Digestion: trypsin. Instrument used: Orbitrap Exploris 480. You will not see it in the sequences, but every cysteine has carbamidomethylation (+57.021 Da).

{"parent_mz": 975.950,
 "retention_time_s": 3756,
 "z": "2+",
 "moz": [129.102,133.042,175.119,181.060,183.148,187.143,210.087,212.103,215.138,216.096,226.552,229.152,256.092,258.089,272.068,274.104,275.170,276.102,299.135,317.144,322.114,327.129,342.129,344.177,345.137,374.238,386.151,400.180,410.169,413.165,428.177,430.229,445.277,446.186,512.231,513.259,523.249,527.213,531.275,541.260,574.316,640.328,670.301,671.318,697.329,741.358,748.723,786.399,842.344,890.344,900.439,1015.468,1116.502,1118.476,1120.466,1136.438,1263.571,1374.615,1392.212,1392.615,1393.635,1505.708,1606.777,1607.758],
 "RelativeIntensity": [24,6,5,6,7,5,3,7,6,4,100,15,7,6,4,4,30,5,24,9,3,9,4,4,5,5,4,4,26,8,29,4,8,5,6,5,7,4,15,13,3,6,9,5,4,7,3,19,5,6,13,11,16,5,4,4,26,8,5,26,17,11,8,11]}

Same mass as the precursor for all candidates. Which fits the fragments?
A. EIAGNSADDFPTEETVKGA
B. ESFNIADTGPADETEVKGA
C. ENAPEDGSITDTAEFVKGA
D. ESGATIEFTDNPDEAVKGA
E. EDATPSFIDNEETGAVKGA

D, that is, ESGATIEFTDNPDEAVKGA.

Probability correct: 0.99
Peaks accounted for: {"y3": 275.170, "y4": 374.238, "y5": 445.277, "y6": 574.316, "y8": 786.399, "y9": 900.439, "y10": 1015.468, "y11": 1116.502, "y12": 1263.571, "y13": 1392.615, "y14": 1505.708, "y15": 1606.777, "b3": 274.104, "b4": 345.137, "b5": 446.186, "y13-H2O": 1374.615, "b3-H2O": 256.092, "b4-H2O": 327.129, "b5-H2O": 428.177, "b6-H2O": 541.260, "b7-H2O": 670.301, "a4": 317.144, "int. SGA": 216.096, "int. PDE": 342.129, "int. TIE": 344.177, "int. PDEA": 413.165, "int. PDEAV": 512.231, "int. PDEAVK": 640.328}